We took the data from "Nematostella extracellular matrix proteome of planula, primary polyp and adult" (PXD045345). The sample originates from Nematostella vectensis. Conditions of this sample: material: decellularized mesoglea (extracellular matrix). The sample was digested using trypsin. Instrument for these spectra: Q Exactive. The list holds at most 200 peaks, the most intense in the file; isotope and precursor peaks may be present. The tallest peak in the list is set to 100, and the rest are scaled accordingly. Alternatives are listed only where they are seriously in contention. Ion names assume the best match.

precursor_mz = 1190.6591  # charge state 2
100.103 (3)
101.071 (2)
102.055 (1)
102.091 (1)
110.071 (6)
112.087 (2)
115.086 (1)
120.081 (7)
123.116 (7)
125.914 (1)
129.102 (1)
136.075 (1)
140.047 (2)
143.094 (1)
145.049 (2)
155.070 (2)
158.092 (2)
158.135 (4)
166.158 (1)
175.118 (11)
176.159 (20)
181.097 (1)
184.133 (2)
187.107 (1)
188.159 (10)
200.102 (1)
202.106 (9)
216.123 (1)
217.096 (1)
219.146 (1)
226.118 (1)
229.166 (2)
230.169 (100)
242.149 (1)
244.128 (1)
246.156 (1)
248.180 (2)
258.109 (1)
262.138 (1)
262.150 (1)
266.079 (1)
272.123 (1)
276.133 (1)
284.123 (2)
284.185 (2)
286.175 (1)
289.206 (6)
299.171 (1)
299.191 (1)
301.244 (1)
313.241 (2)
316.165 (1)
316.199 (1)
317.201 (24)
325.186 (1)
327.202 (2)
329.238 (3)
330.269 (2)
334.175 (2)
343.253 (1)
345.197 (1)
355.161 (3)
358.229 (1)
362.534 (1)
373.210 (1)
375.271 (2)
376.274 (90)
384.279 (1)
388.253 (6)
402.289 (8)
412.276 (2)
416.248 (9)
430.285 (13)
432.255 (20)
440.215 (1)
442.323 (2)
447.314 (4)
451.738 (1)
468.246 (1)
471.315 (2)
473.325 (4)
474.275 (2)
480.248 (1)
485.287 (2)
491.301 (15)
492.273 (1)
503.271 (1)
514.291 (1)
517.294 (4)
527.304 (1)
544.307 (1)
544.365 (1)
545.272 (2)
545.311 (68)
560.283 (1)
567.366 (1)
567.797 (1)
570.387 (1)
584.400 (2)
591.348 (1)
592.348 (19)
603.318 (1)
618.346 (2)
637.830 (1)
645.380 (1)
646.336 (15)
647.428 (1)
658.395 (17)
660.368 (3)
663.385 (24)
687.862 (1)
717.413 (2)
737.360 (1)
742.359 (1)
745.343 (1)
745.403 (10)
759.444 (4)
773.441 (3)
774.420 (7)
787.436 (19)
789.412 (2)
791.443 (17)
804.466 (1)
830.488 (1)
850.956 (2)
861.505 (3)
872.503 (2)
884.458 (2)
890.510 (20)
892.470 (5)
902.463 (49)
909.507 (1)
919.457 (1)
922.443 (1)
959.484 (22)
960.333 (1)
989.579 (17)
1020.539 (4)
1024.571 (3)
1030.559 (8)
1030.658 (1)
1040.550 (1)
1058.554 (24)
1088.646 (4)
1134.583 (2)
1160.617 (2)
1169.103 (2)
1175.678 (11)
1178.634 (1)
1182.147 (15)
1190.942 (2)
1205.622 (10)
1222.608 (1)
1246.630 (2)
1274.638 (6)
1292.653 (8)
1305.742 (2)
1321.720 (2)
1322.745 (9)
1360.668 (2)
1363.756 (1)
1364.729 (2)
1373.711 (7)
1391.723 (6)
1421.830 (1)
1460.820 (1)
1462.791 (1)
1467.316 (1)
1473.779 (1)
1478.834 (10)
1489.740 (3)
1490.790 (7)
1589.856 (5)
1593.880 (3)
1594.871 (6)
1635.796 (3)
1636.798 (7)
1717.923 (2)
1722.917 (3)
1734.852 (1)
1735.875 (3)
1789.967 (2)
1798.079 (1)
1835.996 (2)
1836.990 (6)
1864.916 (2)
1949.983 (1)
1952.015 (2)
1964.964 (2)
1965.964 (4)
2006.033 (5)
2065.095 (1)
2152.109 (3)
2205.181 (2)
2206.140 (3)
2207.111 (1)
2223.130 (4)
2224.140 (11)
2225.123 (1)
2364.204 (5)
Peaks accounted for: y1 376.274 | y2 491.301 | y3 592.348 | y4 663.385 | y5 791.443 | y6 890.510 | y7 989.579 | y8 1088.646 | y9 1175.678 | y10 1322.745 | y12 1478.834 | y14 1722.917 | y15 1835.996 | b1 317.201 | b2 430.285 | b3 545.311 | b4 658.395 | b5 787.436 | b6 902.463 | b7 959.484 | b8 1058.554 | b9 1205.622 | b10 1292.653 | b11 1391.723 | b12 1490.790 | b13 1589.856 | b14 1717.923 | y2-NH3 474.275 | y4-H2O 645.380 | y5-NH3 774.420 | y6-H2O 872.503 | y12-H2O 1460.820 | b2-H2O 412.276 | b3-H2O 527.304 | b6-H2O 884.458 | b8-H2O 1040.550 | b10-H2O 1274.638 | b11-H2O 1373.711 | a1 289.206 | a2 402.289 | a5 759.444 | a8 1030.559 | a12 1462.791 | int(SV) 187.107 | int(QA) 200.102 | int(DGV) 272.123 | int(SVV) 286.175 | int(VQA) 299.171 | int(VFS-H2O) 316.165 | int(VVQ) 327.202 | int(VFS) 334.175 | immonium Q 101.071 | immonium E 102.055 | immonium F 120.081 | whole tag 230.169
Hits:
1. (tmt)-SIDLEDGVFSVVVQATDK(tmt) (0.99)
Modified residues: a TMT 6/10/11-plex tag on the N-terminus and a TMT 6/10/11-plex tag on K18; Formula: C100[13C]8H176N22[15N]2O35; Monoisotopic mass: 2379.2939 Da; Matched intensity: 64%; Bond coverage: 17 of 17; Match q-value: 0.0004; Protein: Fibronectin type-III domain-containing protein (NEMVEDRAFT_v1g242265, A7S1W3); Organism: Nematostella vectensis; Observed mass: 2379.304 Da